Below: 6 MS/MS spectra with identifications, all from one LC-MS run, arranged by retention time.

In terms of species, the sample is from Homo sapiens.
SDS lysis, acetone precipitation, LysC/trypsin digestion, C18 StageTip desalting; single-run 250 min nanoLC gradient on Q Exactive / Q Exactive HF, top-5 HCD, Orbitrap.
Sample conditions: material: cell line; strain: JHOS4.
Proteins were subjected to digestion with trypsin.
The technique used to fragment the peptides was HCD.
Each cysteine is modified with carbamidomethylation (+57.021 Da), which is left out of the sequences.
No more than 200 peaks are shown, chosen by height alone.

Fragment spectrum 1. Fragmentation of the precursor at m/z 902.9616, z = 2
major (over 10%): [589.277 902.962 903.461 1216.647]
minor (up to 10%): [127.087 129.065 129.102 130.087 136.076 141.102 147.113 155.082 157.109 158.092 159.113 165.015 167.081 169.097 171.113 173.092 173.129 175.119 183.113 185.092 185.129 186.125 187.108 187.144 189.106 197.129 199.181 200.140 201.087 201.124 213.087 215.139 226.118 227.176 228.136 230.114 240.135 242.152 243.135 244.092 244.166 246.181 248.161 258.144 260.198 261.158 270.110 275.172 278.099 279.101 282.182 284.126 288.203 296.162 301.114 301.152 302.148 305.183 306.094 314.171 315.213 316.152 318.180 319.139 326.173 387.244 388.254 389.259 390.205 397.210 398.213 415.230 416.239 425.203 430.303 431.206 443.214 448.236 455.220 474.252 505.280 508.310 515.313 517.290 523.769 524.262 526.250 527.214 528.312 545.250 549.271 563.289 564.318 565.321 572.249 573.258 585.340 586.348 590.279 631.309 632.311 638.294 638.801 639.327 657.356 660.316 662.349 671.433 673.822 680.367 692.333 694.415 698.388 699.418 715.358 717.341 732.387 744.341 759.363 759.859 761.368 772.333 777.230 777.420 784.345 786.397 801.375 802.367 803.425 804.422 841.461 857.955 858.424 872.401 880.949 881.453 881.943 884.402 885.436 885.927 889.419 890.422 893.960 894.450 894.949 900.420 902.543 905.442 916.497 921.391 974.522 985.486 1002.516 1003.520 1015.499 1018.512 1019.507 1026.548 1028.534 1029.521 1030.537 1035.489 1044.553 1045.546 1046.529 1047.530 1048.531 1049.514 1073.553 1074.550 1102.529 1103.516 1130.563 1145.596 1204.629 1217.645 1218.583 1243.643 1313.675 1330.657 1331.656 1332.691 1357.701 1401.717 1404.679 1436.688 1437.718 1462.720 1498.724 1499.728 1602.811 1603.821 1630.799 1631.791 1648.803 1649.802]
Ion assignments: y1 +R at 175.119; y2 +L at 288.203; y3 +C at 448.236; y6 +GLN at 732.387; y7 +A at 803.425; y8 +I at 916.497; y9 +Q at 1044.553; y10 +T at 1145.596; y11 +A at 1216.647; y12 +D at 1331.656; y13 +M at 1462.720; y15 +SV at 1648.803; b4 at 474.252; b5 +D at 589.277; b6 +A at 660.316; b7 +T at 761.368; b8 +Q at 889.419; b9 +I at 1002.516; b10 +A at 1073.553; b11 +G at 1130.563; b12 +L at 1243.643; b13 +N at 1357.701; b14++ +C at 759.363; b15 +L at 1630.799; y1-H2O at 157.109; y1-NH3 at 158.092; y3-NH3 at 431.206; y4-NH3 at 545.250; y6-NH3 at 715.358; y7-NH3 at 786.397; y12-H2O at 1313.675; b5-NH3 at 572.249; b7-NH3 at 744.341; b8-NH3 at 872.401; b9-NH3 at 985.486; a3 at 315.213; a10 at 1045.546; a15 at 1602.811; p-H2O++ at 893.960; p-NH3++ at 894.450; p++ at 902.962; int AG at 129.065; int AT-H2O at 155.082; int SV-CO at 159.113; int SV-H2O at 169.097; int GL at 171.113; int AT at 173.092; int IA at 185.129; int SV at 187.108; int LN-CO at 200.140; int LN at 228.136; int TQ at 230.114; int QI at 242.152; int ATQ at 301.152; b5 isotope at 590.279; b14++ isotope at 759.859; y7 isotope at 804.422; b8 isotope at 890.422; p-NH3++ isotope at 894.949; p++ isotope at 903.461; b9 isotope at 1003.520; b10 isotope at 1074.550; y11 isotope at 1217.645; a15 isotope at 1603.821; b15 isotope at 1631.791; y15 isotope at 1649.802
ID: RSVMDATQIAGLNCLR
ID confidence: 0.99
Formula: C73H129N25O24S2; Monoisotopic mass: 1803.9084 Da; Order taken from the database: S2-V3

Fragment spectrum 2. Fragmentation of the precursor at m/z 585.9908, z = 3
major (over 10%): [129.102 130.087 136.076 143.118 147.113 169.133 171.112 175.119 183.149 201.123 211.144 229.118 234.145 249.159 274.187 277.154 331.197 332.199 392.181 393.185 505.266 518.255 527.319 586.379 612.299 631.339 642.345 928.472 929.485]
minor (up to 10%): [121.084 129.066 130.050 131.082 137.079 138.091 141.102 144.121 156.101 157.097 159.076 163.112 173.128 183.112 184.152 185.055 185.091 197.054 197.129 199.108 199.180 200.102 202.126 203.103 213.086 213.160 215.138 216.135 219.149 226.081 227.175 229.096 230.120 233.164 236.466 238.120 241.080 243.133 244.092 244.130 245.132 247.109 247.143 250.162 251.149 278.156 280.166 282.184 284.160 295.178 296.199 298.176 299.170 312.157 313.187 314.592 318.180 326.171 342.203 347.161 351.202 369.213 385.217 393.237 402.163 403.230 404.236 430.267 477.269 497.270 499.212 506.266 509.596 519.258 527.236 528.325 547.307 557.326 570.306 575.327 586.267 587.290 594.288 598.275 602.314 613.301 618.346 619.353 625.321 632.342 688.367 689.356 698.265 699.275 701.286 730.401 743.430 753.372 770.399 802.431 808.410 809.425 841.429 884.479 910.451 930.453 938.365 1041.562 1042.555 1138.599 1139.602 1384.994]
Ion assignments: y1 +K at 147.113; y2 +S at 234.145; y3 +P at 331.197; y4 +V at 430.267; y5 +P at 527.319; y6 +D at 642.345; y7 +Q at 770.399; y9 +SA at 928.472; y10 +L at 1041.562; b2 +DL at 229.118; b3 +Y at 392.181; b4 +L at 505.266; b5 +I at 618.346; y1-H2O at 129.102; y1-NH3 at 130.087; y2-H2O at 216.135; y3-H2O at 313.187; y3-H2O++ at 157.097; y6-NH3 at 625.321; y7-NH3 at 753.372; a2 at 201.123; a4 at 477.269; int SA-CO at 131.082; int SA at 159.076; int PV-CO at 169.133; int IP-CO at 183.149; int PS at 185.091; int PV at 197.129; int LI-CO at 199.180; int AQ at 200.102; int IP at 211.144; int DP at 213.086; int LI at 227.175; int QD at 244.092; int LY-CO at 249.159; int LY at 277.154; int PLS-H2O at 280.166; int VPS at 284.160; int PLS at 298.176; int DPV at 312.157; int PLSA at 369.213; int SAQD at 402.163; int PLSAQ at 497.270; int PLSAQD at 612.299; immonium Y at 136.076; immonium Y isotope at 137.079; int IP-CO isotope at 184.152; a2 isotope at 202.126; b2 isotope at 230.120; int LY-CO isotope at 250.162; int LY isotope at 278.156; y3 isotope at 332.199; b3 isotope at 393.185; b4 isotope at 506.266; y5 isotope at 528.325; int PLSAQD isotope at 613.301; b5 isotope at 619.353
ID: DLYLIPLSAQDPVPSK
ID confidence: 0.99
Formula: C81H130N18O25; Monoisotopic mass: 1754.9455 Da; Order taken from the database: D1-L2, S8-A9

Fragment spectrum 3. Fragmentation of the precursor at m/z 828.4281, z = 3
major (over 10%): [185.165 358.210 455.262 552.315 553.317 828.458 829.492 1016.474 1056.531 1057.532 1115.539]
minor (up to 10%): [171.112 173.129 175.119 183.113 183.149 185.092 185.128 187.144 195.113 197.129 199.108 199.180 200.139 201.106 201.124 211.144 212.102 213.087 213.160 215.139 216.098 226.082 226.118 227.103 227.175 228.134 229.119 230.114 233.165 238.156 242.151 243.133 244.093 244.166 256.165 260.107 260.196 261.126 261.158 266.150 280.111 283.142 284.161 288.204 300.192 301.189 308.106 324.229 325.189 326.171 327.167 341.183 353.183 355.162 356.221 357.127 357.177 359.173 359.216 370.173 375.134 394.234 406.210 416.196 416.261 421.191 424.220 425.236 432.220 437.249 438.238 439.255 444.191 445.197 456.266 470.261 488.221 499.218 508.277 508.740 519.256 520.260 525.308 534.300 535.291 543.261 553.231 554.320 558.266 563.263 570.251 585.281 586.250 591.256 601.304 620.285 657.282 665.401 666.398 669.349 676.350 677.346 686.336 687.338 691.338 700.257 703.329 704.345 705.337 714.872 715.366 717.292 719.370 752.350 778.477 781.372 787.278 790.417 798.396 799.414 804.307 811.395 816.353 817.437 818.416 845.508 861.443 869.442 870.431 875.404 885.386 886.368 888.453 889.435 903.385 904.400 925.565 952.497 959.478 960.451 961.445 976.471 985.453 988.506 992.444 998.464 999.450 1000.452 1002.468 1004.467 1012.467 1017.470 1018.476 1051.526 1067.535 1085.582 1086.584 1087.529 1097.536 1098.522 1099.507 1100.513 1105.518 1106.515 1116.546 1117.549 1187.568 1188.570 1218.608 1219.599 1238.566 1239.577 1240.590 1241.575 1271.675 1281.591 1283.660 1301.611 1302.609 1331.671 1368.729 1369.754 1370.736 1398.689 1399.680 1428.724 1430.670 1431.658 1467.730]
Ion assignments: y2 +NK at 261.158; y3 +P at 358.210; y4 +P at 455.262; y4++ at 228.134; y5 +P at 552.315; y6 +I at 665.401; y7 +L at 778.477; y8 +F at 925.565; y9 +C at 1085.582; y11 +SV at 1271.675; y12 +P at 1368.729; b2 +VI at 213.160; b3 +S at 300.192; b7 at 669.349; b8 +E at 798.396; b9 +A at 869.442; b10 +M[+15.9949] at 1016.474; b11 +V at 1115.539; b14 +PSV at 1398.689; y3-NH3 at 341.183; y4-H2O at 437.249; y4-NH3 at 438.238; y5-NH3 at 535.291; y12-NH3++ at 676.350; y14-NH3++ at 799.414; b8-NH3 at 781.372; b10-H2O at 998.464; b10-NH3 at 999.450; b11-H2O at 1097.536; b11-NH3 at 1098.522; a2 at 185.165; int PT-CO at 171.112; int IS-CO at 173.129; int IS-H2O at 183.113; int IP-CO at 183.149; int SP at 185.092; int PP at 195.113; int VP at 197.129; int PT at 199.108; int IS at 201.124; int IP at 211.144; int PN at 212.102; int NE-CO at 216.098; int NE-H2O at 226.082; int NE at 244.093; int VC at 260.107; int VPS-H2O at 266.150; int CF-CO at 280.111; int VPS at 284.161; int CF at 308.106; int LIP at 324.229; int PTGN at 370.173; int PPPN at 406.210; int CFL at 421.191; int PSVC at 444.191; int PTGNE at 499.218; int VCFL at 520.260; int PTGNEA at 570.251; int PSVCF at 591.256; int PSVCFL at 704.345; y3 isotope at 359.216; int PSVC isotope at 445.197; y4 isotope at 456.266; y5 isotope at 553.317; y5 2nd isotope at 554.320; b10-NH3 isotope at 1000.452; b10 isotope at 1017.470; b10 2nd isotope at 1018.476; y9 isotope at 1086.584; b11 isotope at 1116.546; b11 2nd isotope at 1117.549
ID: VISPTGNEAM[+15.9949]VPSVCFLIPPPNK
ID confidence: 0.99
Formula: C111H179N27O33S2; Monoisotopic mass: 2482.2600 Da; Order taken from the database: V1-I2, P4-N7, S13-V14, N22-K23
Apparently also in the isolation window: LLENMPMPWEQIR (2+), giving y1 at 175.119; b2 at 227.175; y2 at 288.204; b3 at 356.221; y3 at 416.261; b4 at 470.261; b5 at 601.304; y7 at 959.478; y8 at 1056.531; y9 at 1187.568; b10 at 1241.575; y10 at 1301.611

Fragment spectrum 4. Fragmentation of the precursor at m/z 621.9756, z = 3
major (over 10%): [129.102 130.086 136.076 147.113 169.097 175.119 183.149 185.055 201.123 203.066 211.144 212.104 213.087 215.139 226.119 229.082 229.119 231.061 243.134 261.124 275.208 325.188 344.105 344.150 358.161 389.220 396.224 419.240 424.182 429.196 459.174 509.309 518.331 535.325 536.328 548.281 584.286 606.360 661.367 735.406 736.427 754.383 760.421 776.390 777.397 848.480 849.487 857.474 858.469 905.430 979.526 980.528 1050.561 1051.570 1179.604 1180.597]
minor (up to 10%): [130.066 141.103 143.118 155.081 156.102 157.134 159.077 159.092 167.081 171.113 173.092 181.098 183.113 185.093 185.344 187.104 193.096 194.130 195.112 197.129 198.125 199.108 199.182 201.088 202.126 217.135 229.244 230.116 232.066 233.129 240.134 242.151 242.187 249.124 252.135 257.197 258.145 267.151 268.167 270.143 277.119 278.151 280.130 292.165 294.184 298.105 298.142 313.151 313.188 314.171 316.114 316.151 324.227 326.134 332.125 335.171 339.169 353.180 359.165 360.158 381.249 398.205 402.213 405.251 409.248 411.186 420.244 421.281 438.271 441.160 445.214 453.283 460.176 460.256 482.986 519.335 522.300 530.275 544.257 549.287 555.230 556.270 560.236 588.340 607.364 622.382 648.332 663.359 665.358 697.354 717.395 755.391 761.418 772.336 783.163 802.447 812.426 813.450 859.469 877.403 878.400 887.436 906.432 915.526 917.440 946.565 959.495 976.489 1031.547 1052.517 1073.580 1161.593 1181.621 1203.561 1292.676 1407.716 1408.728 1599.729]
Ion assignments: y1 +K at 147.113; y2 +K at 275.208; y3 +Y at 438.271; y4 +P at 535.325; y4++ at 268.167; y5 +A at 606.360; y6 +E at 735.406; y7 +L at 848.480; y8 +M at 979.526; y9 +A at 1050.561; y10 +E at 1179.604; y11 +I at 1292.676; y12 +D at 1407.716; y15+++ +DDI at 584.286; b2 +[+42.0106]-AD at 229.082; b3 +D at 344.105; y1-H2O at 129.102; y1-NH3 at 130.086; y2-H2O at 257.197; y6-H2O at 717.395; y10-H2O at 1161.593; a2 at 201.088; a3 at 316.114; int IEA at 314.171; int EAM at 332.125; int DIE at 358.161; int PYK at 389.220; int DIEA at 429.196; int DDID at 459.174; int APYK at 460.256; immonium Y at 136.076; int DIE isotope at 359.165; int DDID isotope at 460.176; y4 isotope at 536.328; y5 isotope at 607.364; y7 isotope at 849.487; y8 isotope at 980.528; y9 isotope at 1051.570; y12 isotope at 1408.728
ID: [+42.0106]-ADDIDIEAMLEAPYKK
ID confidence: 0.99
Formula: C82H130N18O29S; Monoisotopic mass: 1862.8972 Da; Order taken from the database: none

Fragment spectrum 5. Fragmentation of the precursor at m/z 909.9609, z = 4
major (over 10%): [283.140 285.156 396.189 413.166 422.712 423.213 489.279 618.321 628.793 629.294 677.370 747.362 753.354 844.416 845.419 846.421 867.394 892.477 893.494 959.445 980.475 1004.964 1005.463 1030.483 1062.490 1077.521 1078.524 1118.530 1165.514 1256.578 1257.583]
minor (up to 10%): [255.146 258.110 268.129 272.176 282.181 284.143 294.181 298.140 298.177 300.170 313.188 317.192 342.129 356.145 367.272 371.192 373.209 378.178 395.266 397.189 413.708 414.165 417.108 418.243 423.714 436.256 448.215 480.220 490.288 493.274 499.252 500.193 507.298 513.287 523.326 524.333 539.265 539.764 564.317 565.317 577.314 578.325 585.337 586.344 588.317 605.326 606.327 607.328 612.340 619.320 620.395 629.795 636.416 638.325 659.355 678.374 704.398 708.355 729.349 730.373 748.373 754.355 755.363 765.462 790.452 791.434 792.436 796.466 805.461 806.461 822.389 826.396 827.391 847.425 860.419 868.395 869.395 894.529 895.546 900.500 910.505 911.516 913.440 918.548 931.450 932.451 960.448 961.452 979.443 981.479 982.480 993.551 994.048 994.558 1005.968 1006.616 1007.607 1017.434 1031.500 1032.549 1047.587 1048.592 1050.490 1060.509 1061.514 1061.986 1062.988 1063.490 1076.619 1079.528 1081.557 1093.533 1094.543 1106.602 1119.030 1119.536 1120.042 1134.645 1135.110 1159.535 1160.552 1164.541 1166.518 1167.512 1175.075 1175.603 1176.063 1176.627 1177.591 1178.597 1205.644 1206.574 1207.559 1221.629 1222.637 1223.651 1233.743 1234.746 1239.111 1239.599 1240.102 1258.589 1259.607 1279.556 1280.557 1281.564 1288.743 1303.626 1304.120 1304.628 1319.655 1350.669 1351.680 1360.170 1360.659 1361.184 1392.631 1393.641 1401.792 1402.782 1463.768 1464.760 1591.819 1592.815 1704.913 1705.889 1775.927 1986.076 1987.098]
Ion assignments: y3 +AAR at 317.192; y4 +T at 418.243; y5 +A at 489.279; y6 +E at 618.321; y7 +E at 747.362; y8 +P at 844.416; y8++ at 422.712; y9 +D at 959.445; y9++ at 480.220; y10 +A at 1030.483; y11 +E at 1159.535; y12 +P at 1256.578; y12++ at 628.793; y19++ at 1004.964; y20++ +N at 1061.986; y21++ +L at 1118.530; y22++ +L at 1175.075; y23++ +Q at 1239.111; y23+++ at 826.396; y24++ +E at 1303.626; y25++ +L at 1360.170; b3 +[+42.0106]-AGP at 268.129; b4 +Q at 396.189; b6 +PL at 606.327; b7 +A at 677.370; b8 +L at 790.452; b13 at 1401.792; y3-NH3 at 300.170; y7-H2O at 729.349; y8-H2O++ at 413.708; b4-H2O at 378.178; b6-H2O at 588.317; b7-H2O at 659.355; b9-H2O at 900.500; int EQ at 258.110; int PLA at 282.181; int GPQ at 283.140; int PEA at 298.140; int ALQ at 313.188; int DPE at 342.129; int PEE at 356.145; int QLE at 371.192; int PLAL at 395.266; int EADP at 413.166; int PQPL at 436.256; int QLEQ at 499.252; int PQPLA at 507.298; int PLALQ at 523.326; int PRPSEA at 638.325; int GPQ isotope at 284.143; b4 isotope at 397.189; int EADP isotope at 414.165; y8++ isotope at 423.213; y8++ 2nd isotope at 423.714; int PLALQ isotope at 524.333; b6 isotope at 607.328; y6 isotope at 619.320; y12++ isotope at 629.294; y12++ 2nd isotope at 629.795; b7 isotope at 678.374; y8 isotope at 845.419; y8 2nd isotope at 846.421; y8 3rd isotope at 847.425; y9 isotope at 960.448; y9 2nd isotope at 961.452; y19++ isotope at 1005.463; y19++ 2nd isotope at 1005.968; y20++ isotope at 1062.490; y20++ 2nd isotope at 1062.988; y20++ 3rd isotope at 1063.490; y21++ isotope at 1119.030; y21++ 2nd isotope at 1119.536; y21++ 3rd isotope at 1120.042; y12 isotope at 1257.583; y12 2nd isotope at 1258.589; y24++ isotope at 1304.120; y24++ 2nd isotope at 1304.628
ID: [+42.0106]-AGPQPLALQLEQLLNPRPSEADPEADPEEATAAR
ID confidence: 0.99
Formula: C156H250N44O56; Monoisotopic mass: 3635.8067 Da; Order taken from the database: A1-P3, P5-L6, P16-D22, A32-R34

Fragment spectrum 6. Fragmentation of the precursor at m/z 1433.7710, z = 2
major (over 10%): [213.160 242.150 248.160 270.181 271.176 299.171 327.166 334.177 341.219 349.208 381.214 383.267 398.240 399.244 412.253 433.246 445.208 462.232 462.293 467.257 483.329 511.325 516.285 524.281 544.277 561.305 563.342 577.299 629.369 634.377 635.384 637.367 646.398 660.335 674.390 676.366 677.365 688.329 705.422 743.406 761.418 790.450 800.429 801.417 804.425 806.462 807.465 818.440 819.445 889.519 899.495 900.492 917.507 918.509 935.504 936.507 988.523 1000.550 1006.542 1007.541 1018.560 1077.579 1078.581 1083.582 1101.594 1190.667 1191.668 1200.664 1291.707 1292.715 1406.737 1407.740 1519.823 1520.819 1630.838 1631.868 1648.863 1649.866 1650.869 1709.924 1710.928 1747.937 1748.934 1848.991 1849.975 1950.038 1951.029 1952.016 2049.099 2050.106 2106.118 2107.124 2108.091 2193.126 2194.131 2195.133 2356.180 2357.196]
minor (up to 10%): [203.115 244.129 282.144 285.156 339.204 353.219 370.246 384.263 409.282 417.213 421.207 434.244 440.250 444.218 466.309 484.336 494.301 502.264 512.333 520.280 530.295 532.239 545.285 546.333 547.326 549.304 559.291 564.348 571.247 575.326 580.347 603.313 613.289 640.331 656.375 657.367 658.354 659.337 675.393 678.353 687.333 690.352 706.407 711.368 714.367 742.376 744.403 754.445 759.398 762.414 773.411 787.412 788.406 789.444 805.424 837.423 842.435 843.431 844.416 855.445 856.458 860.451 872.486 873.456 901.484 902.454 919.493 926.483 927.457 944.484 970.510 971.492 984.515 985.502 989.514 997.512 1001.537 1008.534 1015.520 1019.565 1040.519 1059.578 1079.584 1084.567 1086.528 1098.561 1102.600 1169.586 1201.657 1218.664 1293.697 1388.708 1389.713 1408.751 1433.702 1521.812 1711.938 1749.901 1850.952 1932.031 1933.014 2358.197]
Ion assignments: y2 +TK at 248.160; y3 +T at 349.208; y4 +L at 462.293; y5 +T at 563.342; y6 +A at 634.377; y7 +A at 705.422; y8 +T at 806.462; y9 +E at 935.504; y10 +A at 1006.542; y11 +A at 1077.579; y12 +L at 1190.667; y13 +T at 1291.707; y14 +D at 1406.737; y15 +L at 1519.823; y16 +E at 1648.863; y17 +V at 1747.937; y18 +T at 1848.991; y19 +T at 1950.038; y20 +V at 2049.099; y21 +G at 2106.118; b2 +VI at 213.160; b3 +Q at 341.219; b4 +G at 398.240; b5 +L at 511.325; b6 +Y at 674.390; b7 +S at 761.418; b8 +G at 818.440; b9 +V at 917.507; b10 +T at 1018.560; b12 +TV at 1218.664; b19 at 1932.031; y8-NH3 at 789.444; y10-H2O at 988.523; y10-NH3 at 989.514; y11-H2O at 1059.578; y14-NH3 at 1389.713; b4-NH3 at 381.214; b5-NH3 at 494.301; b6-H2O at 656.375; b6-NH3 at 657.367; b7-H2O at 743.406; b8-H2O at 800.429; b8-NH3 at 801.417; b9-H2O at 899.495; b10-H2O at 1000.550; b10-NH3 at 1001.537; b11-H2O at 1101.594; b12-H2O at 1200.664; a4 at 370.246; a5 at 483.329; a8 at 790.450; a9 at 889.519; int IQ at 242.150; int SGV at 244.129; int IQG at 299.171; int GLY at 334.177; int IQGL at 412.253; int GLYS at 421.207; int QGLY at 462.232; b4 isotope at 399.244; a5 isotope at 484.336; b5 isotope at 512.333; y5 isotope at 564.348; y6 isotope at 635.384; b6 isotope at 675.393; b7-H2O isotope at 744.403; y8 isotope at 807.465; b8 isotope at 819.445; b9-H2O isotope at 900.492; b9 isotope at 918.509; y9 isotope at 936.507; y10 isotope at 1007.541; b10 isotope at 1019.565; y11 isotope at 1078.581; y11 2nd isotope at 1079.584; b11-H2O isotope at 1102.600; y12 isotope at 1191.668; y13 isotope at 1292.715; y14 isotope at 1407.740; y14 2nd isotope at 1408.751; y15 isotope at 1520.819; y15 2nd isotope at 1521.812; y16 isotope at 1649.866; y16 2nd isotope at 1650.869; y17 isotope at 1748.934; y19 isotope at 1951.029; y19 2nd isotope at 1952.016; y20 isotope at 2050.106; y21 isotope at 2107.124
ID: VIQGLYSGVTTVELDTLAAETAATLTTK
ID confidence: 0.99
Formula: C126H212N30O45; Monoisotopic mass: 2865.5223 Da; Order taken from the database: V1-I2, T27-K28